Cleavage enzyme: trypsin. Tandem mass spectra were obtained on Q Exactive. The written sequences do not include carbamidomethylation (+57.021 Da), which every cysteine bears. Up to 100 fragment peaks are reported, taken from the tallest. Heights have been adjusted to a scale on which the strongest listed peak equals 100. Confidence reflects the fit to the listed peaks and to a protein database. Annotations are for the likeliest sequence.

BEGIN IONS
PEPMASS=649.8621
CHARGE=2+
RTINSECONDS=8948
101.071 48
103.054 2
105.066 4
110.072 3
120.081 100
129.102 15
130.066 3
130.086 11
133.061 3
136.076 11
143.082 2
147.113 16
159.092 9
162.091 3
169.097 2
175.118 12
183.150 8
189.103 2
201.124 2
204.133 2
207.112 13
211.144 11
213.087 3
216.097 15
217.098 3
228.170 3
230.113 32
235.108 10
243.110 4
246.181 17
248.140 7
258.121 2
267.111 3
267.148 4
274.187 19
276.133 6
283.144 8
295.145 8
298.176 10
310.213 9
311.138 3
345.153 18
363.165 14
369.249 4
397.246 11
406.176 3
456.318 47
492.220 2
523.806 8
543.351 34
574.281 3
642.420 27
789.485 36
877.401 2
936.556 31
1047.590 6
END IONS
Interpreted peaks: y1 147.113, y2 246.181, y4 456.318, y5 543.351, y6 642.420, y7 789.485, y8 936.556, b2 235.108, b3 363.165, y1-H2O 129.102, y1-NH3 130.086, y2-H2O 228.170, y9-NH3 1047.590, y9-H2O²⁺ 523.806, b2-H2O 217.098, b3-H2O 345.153, b4-H2O 492.220, a2 207.112, int(PL-CO) 183.150, int(PL) 211.144, int(SQ) 216.097, int(QF-CO) 248.140, int(FF-CO) 267.148, int(QF) 276.133, int(FF) 295.145, int(SPL) 298.176, int(PLV) 310.213, int(VSPL) 397.246, Imm-Q 101.071, Imm-F 120.081
Assignment: FSQFFVSPLVK, probability 0.99
Chemical formula: C65H95N13O15
Mass error: +2.0 ppm
Matched intensity: 79%
Cleavages seen: 8 of 10
Observed mass: 1297.710 Da